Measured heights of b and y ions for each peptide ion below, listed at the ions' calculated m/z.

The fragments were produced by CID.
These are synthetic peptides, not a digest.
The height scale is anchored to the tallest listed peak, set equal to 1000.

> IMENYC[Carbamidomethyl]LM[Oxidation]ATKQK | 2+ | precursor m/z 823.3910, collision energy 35
peak 245.132 / 65 (b2)
peak 275.171 / 131 (y2)
peak 374.174 / 91 (b3)
peak 403.266 / 257 (y3)
peak 418.239 / 2 (y7++)
peak 488.217 / 113 (b4)
peak 498.254 / 37 (y8++)
peak 504.314 / 354 (y4)
peak 575.351 / 500 (y5)
peak 579.786 / 62 (y9++)
peak 636.807 / 1000 (y10++)
peak 651.281 / 234 (b5)
peak 686.309 / 29 (b11++)
peak 701.329 / 813 (y11++)
peak 722.387 / 529 (y6)
peak 750.338 / 119 (b12++)
peak 766.849 / 809 (y12++)
peak 811.311 / 107 (b6)
peak 835.471 / 292 (y7)
peak 924.395 / 124 (b7)
peak 995.501 / 885 (y8)
peak 1071.431 / 95 (b8)
peak 1142.468 / 118 (b9)
peak 1158.565 / 515 (y9)
peak 1243.516 / 133 (b10)
peak 1272.608 / 312 (y10)
peak 1371.611 / 125 (b11)
peak 1401.650 / 292 (y11)
peak 1499.669 / 166 (b12)
peak 1532.691 / 8 (y12)

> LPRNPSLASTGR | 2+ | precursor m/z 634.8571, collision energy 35
peak 211.144 / 58 (b2)
peak 232.140 / 30 (y2)
peak 333.188 / 128 (y3)
peak 333.190 / 128 (b6++)
peak 346.190 / 44 (y7++)
peak 367.245 / 281 (b3)
peak 394.717 / 52 (y8++)
peak 420.220 / 158 (y4)
peak 425.251 / 75 (b8++)
peak 451.738 / 59 (y9++)
peak 468.767 / 69 (b9++)
peak 481.288 / 350 (b4)
peak 491.257 / 338 (y5)
peak 519.291 / 148 (b10++)
peak 529.789 / 1000 (y10++)
peak 578.315 / 401 (y11++)
peak 578.341 / 401 (b5)
peak 604.341 / 416 (y6)
peak 665.373 / 75 (b6)
peak 691.373 / 104 (y7)
peak 778.457 / 182 (b7)
peak 788.426 / 969 (y8)
peak 849.494 / 257 (b8)
peak 902.469 / 675 (y9)
peak 936.526 / 100 (b9)
peak 1037.574 / 48 (b10)
peak 1094.595 / 316 (b11)

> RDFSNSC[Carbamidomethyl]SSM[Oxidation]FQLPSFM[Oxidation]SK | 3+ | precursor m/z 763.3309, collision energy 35
peak 234.145 / 17 (y2)
peak 272.135 / 12 (b2)
peak 308.144 / 4 (y5++)
peak 354.159 / 3 (b6++)
peak 356.670 / 66 (y6++)
peak 381.180 / 29 (y3)
peak 413.212 / 39 (y7++)
peak 419.204 / 24 (b3)
peak 434.174 / 11 (b7++)
peak 477.242 / 30 (y8++)
peak 506.236 / 38 (b4)
peak 521.206 / 27 (b9++)
peak 528.249 / 40 (y4)
peak 615.281 / 55 (y5)
peak 620.279 / 61 (b5)
peak 624.294 / 35 (y10++)
peak 667.810 / 44 (y11++)
peak 668.258 / 114 (b11++)
peak 707.311 / 74 (b6)
peak 711.326 / 57 (y12++)
peak 712.333 / 1000 (y6)
peak 732.288 / 410 (b12++)
peak 788.830 / 782 (b13++)
peak 791.341 / 50 (y13++)
peak 825.417 / 295 (y7)
peak 834.857 / 41 (y14++)
peak 837.356 / 37 (b14++)
peak 867.341 / 43 (b7)
peak 880.872 / 48 (b15++)
peak 891.878 / 24 (y15++)
peak 935.394 / 32 (y16++)
peak 953.476 / 86 (y8)
peak 954.373 / 122 (b8)
peak 954.406 / 122 (b16++)
peak 1008.929 / 23 (y17++)
peak 1027.924 / 56 (b17++)
peak 1041.405 / 35 (b9)
peak 1066.442 / 11 (y18++)
peak 1071.440 / 63 (b18++)
peak 1100.544 / 59 (y9)
peak 1188.441 / 26 (b10)
peak 1247.580 / 13 (y10)
peak 1334.612 / 4 (y11)
peak 1335.509 / 15 (b11)
peak 1463.568 / 12 (b12)
peak 1576.652 / 35 (b13)

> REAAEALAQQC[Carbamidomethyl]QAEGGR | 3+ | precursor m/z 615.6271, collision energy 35
peak 175.119 / 7 (y1)
peak 209.606 / 2 (y4++)
peak 232.140 / 105 (y2)
peak 245.124 / 1 (y5++)
peak 279.138 / 4 (b5++)
peak 286.151 / 5 (b2)
peak 289.162 / 650 (y3)
peak 309.154 / 23 (y6++)
peak 314.656 / 49 (b6++)
peak 357.188 / 30 (b3)
peak 371.198 / 466 (b7++)
peak 389.169 / 197 (y7++)
peak 406.717 / 704 (b8++)
peak 418.204 / 484 (y4)
peak 428.225 / 32 (b4)
peak 453.198 / 293 (y8++)
peak 470.746 / 288 (b9++)
peak 489.242 / 423 (y5)
peak 517.228 / 349 (y9++)
peak 534.775 / 551 (b10++)
peak 552.746 / 399 (y10++)
peak 557.268 / 110 (b5)
peak 609.288 / 31 (y11++)
peak 617.300 / 1 (y6)
peak 628.305 / 380 (b6)
peak 644.807 / 61 (y12++)
peak 678.820 / 306 (b12++)
peak 709.328 / 10 (y13++)
peak 714.338 / 590 (b13++)
peak 741.389 / 752 (b7)
peak 744.847 / 13 (y14++)
peak 777.331 / 761 (y7)
peak 778.860 / 1000 (b14++)
peak 780.365 / 196 (y15++)
peak 807.370 / 323 (b15++)
peak 812.426 / 543 (b8)
peak 835.881 / 207 (b16++)
peak 844.886 / 4 (y16++)
peak 905.389 / 447 (y8)
peak 940.485 / 211 (b9)
peak 1033.448 / 228 (y9)
peak 1068.543 / 111 (b10)
peak 1104.485 / 98 (y10)
peak 1217.569 / 3 (y11)
peak 1228.574 / 20 (b11)
peak 1356.632 / 1 (b12)

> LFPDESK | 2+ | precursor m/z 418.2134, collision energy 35
peak 147.113 / 2 (y1)
peak 234.145 / 35 (y2)
peak 261.160 / 461 (b2)
peak 288.137 / 61 (y5++)
peak 358.213 / 3 (b3)
peak 361.671 / 5 (y6++)
peak 363.187 / 3 (y3)
peak 473.239 / 1 (b4)
peak 478.214 / 3 (y4)
peak 575.267 / 1000 (y5)
peak 602.282 / 7 (b5)
peak 689.314 / 1 (b6)
peak 722.336 / 9 (y6)

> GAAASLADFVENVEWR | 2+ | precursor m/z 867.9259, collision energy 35
peak 271.140 / 9 (b4)
peak 358.172 / 18 (b5)
peak 361.198 / 469 (y2)
peak 471.256 / 77 (b6)
peak 490.241 / 690 (y3)
peak 539.769 / 4 (y8++)
peak 542.293 / 107 (b7)
peak 589.309 / 248 (y4)
peak 632.801 / 10 (y10++)
peak 657.320 / 125 (b8)
peak 689.344 / 7 (y11++)
peak 703.352 / 626 (y5)
peak 732.859 / 25 (y12++)
peak 768.378 / 77 (y13++)
peak 804.389 / 317 (b9)
peak 832.395 / 1000 (y6)
peak 839.415 / 14 (y15++)
peak 903.457 / 353 (b10)
peak 931.463 / 580 (y7)
peak 1032.500 / 311 (b11)
peak 1078.532 / 395 (y8)
peak 1146.543 / 160 (b12)
peak 1193.559 / 813 (y9)
peak 1245.611 / 639 (b13)
peak 1264.596 / 719 (y10)
peak 1374.654 / 521 (b14)
peak 1377.680 / 137 (y11)
peak 1464.712 / 127 (y12)
peak 1535.749 / 5 (y13)
peak 1560.733 / 254 (b15)
peak 1606.786 / 4 (y14)

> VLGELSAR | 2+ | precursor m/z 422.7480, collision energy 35
peak 175.119 / 9 (y1)
peak 213.160 / 474 (b2)
peak 223.640 / 1 (y4++)
peak 246.156 / 29 (y2)
peak 270.181 / 34 (b3)
peak 288.161 / 2 (y5++)
peak 316.672 / 6 (y6++)
peak 333.188 / 139 (y3)
peak 373.214 / 69 (y7++)
peak 399.224 / 119 (b4)
peak 446.272 / 209 (y4)
peak 512.308 / 69 (b5)
peak 575.315 / 46 (y5)
peak 599.340 / 13 (b6)
peak 632.336 / 1000 (y6)
peak 670.377 / 7 (b7)
peak 745.420 / 79 (y7)

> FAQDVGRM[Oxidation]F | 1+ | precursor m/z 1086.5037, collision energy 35
peak 313.122 / 9 (y2)
peak 347.171 / 7 (b3)
peak 462.198 / 24 (b4)
peak 469.223 / 9 (y3)
peak 526.244 / 20 (y4)
peak 561.267 / 1000 (b5)
peak 618.288 / 9 (b6)
peak 625.313 / 746 (y5)
peak 740.340 / 44 (y6)
peak 774.389 / 234 (b7)
peak 868.398 / 20 (y7)
peak 921.425 / 78 (b8)
peak 939.435 / 133 (y8)

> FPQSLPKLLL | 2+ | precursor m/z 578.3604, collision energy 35
peak 245.128 / 207 (b2)
peak 245.186 / 207 (y2)
peak 292.213 / 4 (y5++)
peak 358.270 / 27 (y3)
peak 373.187 / 54 (b3)
peak 392.271 / 43 (y7++)
peak 456.271 / 266 (b8++)
peak 456.300 / 266 (y8++)
peak 460.219 / 37 (b4)
peak 486.365 / 114 (y4)
peak 504.826 / 507 (y9++)
peak 512.813 / 1000 (b9++)
peak 573.303 / 4 (b5)
peak 583.418 / 116 (y5)
peak 670.356 / 70 (b6)
peak 696.502 / 65 (y6)
peak 783.534 / 185 (y7)
peak 798.451 / 95 (b7)
peak 911.535 / 348 (b8)
peak 911.592 / 348 (y8)
peak 1008.645 / 14 (y9)
peak 1024.619 / 195 (b9)

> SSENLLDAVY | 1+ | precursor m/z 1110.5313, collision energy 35
peak 352.187 / 1 (y3)
peak 418.157 / 7 (b4)
peak 467.214 / 7 (y4)
peak 531.241 / 31 (b5)
peak 580.298 / 6 (y5)
peak 644.325 / 56 (b6)
peak 693.382 / 7 (y6)
peak 759.352 / 75 (b7)
peak 807.425 / 15 (y7)
peak 830.389 / 218 (b8)
peak 929.457 / 1000 (b9)
peak 936.467 / 1 (y8)